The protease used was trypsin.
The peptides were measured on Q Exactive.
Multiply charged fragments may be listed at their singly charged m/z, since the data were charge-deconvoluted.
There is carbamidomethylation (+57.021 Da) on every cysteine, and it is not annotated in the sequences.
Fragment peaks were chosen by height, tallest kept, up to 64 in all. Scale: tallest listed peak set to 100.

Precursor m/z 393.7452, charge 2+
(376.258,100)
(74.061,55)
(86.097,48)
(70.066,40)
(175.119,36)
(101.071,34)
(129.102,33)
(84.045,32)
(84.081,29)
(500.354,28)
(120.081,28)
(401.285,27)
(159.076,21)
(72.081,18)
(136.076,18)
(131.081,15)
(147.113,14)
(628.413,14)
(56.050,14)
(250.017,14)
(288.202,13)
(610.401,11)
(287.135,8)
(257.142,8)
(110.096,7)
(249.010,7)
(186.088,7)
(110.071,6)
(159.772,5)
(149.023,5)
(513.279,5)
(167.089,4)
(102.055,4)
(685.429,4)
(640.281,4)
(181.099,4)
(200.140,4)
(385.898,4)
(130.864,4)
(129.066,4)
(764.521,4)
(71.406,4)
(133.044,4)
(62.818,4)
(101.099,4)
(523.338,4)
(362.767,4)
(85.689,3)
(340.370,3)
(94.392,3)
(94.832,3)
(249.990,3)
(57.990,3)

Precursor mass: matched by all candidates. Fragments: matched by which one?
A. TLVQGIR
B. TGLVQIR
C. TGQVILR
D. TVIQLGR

C: TGQVILR. The counts of b and y ions that match are 3 for A, 5 for B, 8 for C and 2 for D.

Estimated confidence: 0.99
Marked peaks: y1 +R = 175.119, y2 +L = 288.202, y3 +I = 401.285, y4 +V = 500.354, y5 +Q = 628.413, y6 +G = 685.429, b2 +TG = 159.076, b3 +Q = 287.135, a1 = 74.061, a2 = 131.081, V immonium = 72.081, Q-NH3 immonium = 84.045, L/I immonium = 86.097, Q immonium = 101.071